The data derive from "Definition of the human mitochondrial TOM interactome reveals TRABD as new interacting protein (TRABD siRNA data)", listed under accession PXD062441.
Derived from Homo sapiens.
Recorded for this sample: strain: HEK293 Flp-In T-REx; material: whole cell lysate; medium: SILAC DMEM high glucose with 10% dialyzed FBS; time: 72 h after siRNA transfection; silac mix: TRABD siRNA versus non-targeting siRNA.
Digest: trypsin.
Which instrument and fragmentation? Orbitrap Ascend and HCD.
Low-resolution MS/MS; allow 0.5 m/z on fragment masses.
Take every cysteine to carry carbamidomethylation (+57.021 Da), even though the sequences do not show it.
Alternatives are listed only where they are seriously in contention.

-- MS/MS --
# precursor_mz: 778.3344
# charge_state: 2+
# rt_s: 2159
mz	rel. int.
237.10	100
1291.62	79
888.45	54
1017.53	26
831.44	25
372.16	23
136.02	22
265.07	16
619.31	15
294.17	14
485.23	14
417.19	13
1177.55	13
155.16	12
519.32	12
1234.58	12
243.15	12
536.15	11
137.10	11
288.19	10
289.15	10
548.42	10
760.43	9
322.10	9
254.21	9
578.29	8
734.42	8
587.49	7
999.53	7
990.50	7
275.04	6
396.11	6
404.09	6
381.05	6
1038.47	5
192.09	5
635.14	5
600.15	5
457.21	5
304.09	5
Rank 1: TYGGCEGPDAMYVK[Label:13C(6)15N(2)]
Confidence: very strong
PTMs: a heavy SILAC label on K14
Formula: C60[13C]6H98N14[15N]2O23S2
Precursor error: -2.0 ppm
Intensity explained: 72%
Protein match: Elongin-C (ELOC, Q15369)
Organism: Homo sapiens
Neutral mass: 1554.654 Da
Order taken from the database: T1-Y2
Assigned peaks: 136.02 [immonium Y] | 155.16 [y(1)] | 237.10 [a(2)] | 254.21 [y(2)] | 265.07 [b(2)] | 294.17 [a(3)] | 304.09 [b(3)-H2O] | 322.10 [b(3)] | 417.19 [y(3)] | 548.42 [y(4)] | 619.31 [y(5)] | 734.42 [y(6)] | 831.44 [y(7)] | 888.45 [y(8)] | 990.50 [b(10)-H2O] | 999.53 [y(9)-H2O] | 1017.53 [y(9)] | 1177.55 [y(10)] | 1234.58 [y(11)] | 1291.62 [y(12)]